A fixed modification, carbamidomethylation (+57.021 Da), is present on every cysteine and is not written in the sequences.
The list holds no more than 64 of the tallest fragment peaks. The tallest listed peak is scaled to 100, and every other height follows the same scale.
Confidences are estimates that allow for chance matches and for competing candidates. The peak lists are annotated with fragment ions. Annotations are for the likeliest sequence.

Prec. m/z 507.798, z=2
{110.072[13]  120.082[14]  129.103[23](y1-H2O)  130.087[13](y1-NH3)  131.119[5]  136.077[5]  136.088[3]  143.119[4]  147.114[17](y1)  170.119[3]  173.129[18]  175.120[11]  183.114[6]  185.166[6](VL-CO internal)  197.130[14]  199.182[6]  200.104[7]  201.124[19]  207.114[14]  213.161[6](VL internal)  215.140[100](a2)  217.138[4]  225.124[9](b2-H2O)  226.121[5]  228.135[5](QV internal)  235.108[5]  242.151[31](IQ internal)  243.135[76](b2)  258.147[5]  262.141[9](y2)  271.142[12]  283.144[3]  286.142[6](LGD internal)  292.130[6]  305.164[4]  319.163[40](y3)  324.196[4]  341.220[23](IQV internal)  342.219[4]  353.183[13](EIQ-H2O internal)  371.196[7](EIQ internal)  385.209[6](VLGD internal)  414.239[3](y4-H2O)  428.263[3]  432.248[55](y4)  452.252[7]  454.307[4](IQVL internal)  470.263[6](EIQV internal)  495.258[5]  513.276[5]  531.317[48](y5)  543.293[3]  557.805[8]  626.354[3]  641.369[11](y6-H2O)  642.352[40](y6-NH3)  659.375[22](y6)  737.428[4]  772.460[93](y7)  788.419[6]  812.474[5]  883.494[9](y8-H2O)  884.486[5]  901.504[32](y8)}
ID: IEIQVLGDK
ID confidence: 99%
Calculated mass: 1013.5757 Da
Intensity explained: 74%
Bond coverage: 8 of 8
Protein: Propionyl-CoA carboxylase alpha chain, mitochondrial (PCCA, P05165)
Protein positions: 270-278
Protein's organism: Homo sapiens
Measured neutral mass: 1013.581 Da

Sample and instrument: In terms of species, the sample is from Homo sapiens. Tandem mass spectra were obtained by HCD.